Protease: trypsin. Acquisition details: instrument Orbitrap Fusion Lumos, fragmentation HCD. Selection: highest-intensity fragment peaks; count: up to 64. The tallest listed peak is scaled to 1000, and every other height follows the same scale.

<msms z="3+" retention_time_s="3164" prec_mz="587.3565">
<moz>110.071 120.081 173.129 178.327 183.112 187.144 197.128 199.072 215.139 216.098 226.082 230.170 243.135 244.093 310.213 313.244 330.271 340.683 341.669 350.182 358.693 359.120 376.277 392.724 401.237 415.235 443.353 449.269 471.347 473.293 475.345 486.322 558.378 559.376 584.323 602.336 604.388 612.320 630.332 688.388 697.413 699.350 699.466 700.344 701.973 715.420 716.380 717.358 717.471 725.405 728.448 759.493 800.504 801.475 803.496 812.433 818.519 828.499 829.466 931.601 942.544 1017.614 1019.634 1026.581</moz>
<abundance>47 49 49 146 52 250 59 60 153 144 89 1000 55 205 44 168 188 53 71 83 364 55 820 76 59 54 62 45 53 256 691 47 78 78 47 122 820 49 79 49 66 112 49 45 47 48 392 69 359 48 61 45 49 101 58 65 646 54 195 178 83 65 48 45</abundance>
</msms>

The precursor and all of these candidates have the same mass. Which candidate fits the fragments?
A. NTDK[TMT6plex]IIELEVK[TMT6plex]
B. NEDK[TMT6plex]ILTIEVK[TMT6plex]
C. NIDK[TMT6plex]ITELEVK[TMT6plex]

The peptide is NEDK[TMT6plex]ILTIEVK[TMT6plex] (B). Matched b and y ions by option: 8 for A, 13 for B and 4 for C.

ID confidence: 0.99
Ions assigned:
y1: 376.277
y2: 475.345
y3: 604.388
y4: 717.471
y5: 818.519
y6: 931.601
b2: 244.093
b3: 359.120
b4: 716.380
b4^2: 358.693
b5: 829.466
b5^2: 415.235
b6: 942.544
y4-H2O: 699.466
y5-H2O: 800.504
b2-H2O: 226.082
b4-NH3: 699.350
b4-NH3^2: 350.182
b5-NH3: 812.433
a2: 216.098
a4: 688.388
LT-CO internal: 187.144
LT-H2O internal: 197.128
LT internal: 215.139
IE internal: 243.135
K[TMT6plex]I-CO internal: 443.353
K[TMT6plex]I internal: 471.347
DK[TMT6plex] internal: 473.293
EDK[TMT6plex]-H2O internal: 584.323
EDK[TMT6plex] internal: 602.336
EDK[TMT6plex]I internal: 715.420
cleaved tag: 230.170